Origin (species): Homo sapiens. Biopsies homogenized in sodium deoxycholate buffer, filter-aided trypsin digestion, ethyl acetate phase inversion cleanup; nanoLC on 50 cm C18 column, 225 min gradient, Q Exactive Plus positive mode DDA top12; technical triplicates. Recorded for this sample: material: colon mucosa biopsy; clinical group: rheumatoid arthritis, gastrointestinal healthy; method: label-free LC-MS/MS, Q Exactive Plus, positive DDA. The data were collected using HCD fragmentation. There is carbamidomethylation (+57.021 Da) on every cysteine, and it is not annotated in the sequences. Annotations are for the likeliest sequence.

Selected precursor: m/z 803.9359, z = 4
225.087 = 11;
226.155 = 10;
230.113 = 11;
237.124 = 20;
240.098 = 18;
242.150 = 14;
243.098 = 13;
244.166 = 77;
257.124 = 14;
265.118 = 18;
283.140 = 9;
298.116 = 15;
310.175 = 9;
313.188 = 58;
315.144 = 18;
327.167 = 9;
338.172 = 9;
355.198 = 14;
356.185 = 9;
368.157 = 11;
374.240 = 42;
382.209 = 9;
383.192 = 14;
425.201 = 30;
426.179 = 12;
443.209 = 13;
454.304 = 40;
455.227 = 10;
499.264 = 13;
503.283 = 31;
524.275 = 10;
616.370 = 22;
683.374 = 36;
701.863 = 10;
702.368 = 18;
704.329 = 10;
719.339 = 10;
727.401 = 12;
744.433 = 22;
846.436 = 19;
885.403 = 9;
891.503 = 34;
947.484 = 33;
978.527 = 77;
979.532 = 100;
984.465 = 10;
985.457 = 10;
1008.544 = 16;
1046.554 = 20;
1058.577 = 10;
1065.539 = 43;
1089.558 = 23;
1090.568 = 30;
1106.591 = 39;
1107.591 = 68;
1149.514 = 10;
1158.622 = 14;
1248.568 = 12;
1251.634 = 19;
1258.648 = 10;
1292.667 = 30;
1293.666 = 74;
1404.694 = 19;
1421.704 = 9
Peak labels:
y4 374.240
y5 503.283
y6 616.370
y7 744.433
y8 891.503
y9 978.527
y10 1106.591
y11 1292.667
y12 1421.704
y7-NH3 727.401
y10-NH3 1089.558
y12-NH3 1404.694
y10-NH3 isotope 1090.568
Sequences that fit: {"LIPLVYIQDPKGNRIAQ[+0.9840]WQSFQLEGGLK": 0.40, "LIPLVYIQDPKGN[+0.9840]RIAQWQSFQLEGGLK": 0.20, "LIPLVYIQDPKGNRIAQWQSFQLEGGLK picked at isotope +1": 0.20, "LIPLVYIQ[+0.9840]DPKGNRIAQWQSFQLEGGLK": 0.15}
Protein match: Alpha-2-macroglobulin (A2M, P01023); Taxon: Homo sapiens; Observed mass: 3211.714 Da